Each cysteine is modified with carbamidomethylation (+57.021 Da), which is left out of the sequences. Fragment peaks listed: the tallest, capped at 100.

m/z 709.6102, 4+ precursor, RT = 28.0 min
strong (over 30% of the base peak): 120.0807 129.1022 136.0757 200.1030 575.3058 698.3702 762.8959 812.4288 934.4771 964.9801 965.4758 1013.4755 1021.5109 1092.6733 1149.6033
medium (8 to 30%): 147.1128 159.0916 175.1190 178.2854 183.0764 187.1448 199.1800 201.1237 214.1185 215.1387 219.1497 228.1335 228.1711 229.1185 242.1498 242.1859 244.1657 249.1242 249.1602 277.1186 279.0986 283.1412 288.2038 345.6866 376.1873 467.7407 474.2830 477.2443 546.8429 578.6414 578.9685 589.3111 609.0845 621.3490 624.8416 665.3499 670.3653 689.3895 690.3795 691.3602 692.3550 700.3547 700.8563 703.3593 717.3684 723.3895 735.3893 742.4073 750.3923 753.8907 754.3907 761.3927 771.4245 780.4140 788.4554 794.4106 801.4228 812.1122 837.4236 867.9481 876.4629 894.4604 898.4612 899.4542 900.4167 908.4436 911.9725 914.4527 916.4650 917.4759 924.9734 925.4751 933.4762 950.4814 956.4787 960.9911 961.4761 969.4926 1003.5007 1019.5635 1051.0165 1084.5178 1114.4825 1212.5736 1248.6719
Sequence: LKMNTFYDAQVEFVKSPSEFWIR (99%)
Mods: none
Theoretical neutral mass: 2834.4102 Da
Intensity explained: 59%
Cleavages seen: 18 of 22
Protein match: Tudor domain-containing protein 6 (Tdrd6, P61407)
Location: 489-511
Precursor neutral mass: 2834.412 Da
Residues the ladder does not order: L1-K2, M3-F6
Assignments:
y12++: 762.90
y8: 1021.51
y7: 934.48
y13++: 812.43
imm. Y: 136.08
imm. F: 120.08
y11++: 698.37
y9: 1149.60
b8: 1013.48
int(AQ): 200.10
y9++: 575.31
y14-NH3++: 867.95
y12-NH3++: 754.39
b6: 735.39
y12-H2O++: 753.89
y6: 837.42
b10: 1212.57
y16++: 969.49
y1: 175.12
int(VE): 229.12
y4: 621.35
int(VEF): 376.19
y10++: 624.84
y14++: 876.46
y17++: 1051.02
y3: 474.28
y5: 750.39
int(VE-CO): 201.12
b2: 242.19
y15++: 911.97
b9: 1084.52
imm. W: 159.09
int(VK): 228.17
int(EF): 277.12
b6-H2O: 717.37
b15-NH3++: 899.45
int(YD): 279.10
y10: 1248.67
y2: 288.20
int(TF): 249.12
y8-H2O: 1003.50
y7++: 467.74
y7-H2O: 916.47
int(QV): 228.13

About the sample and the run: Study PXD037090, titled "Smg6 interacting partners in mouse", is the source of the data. Sample from Mus musculus. Conditions of this sample: material: chromatoid body from testis; genotype: control (Smg6 floxed, Ngn3-Cre negative); extract: DDX4 immunoprecipitation (chromatoid body isolation). Proteolytic enzyme: trypsin. Spectra were recorded on LTQ Orbitrap Elite using HCD fragmentation.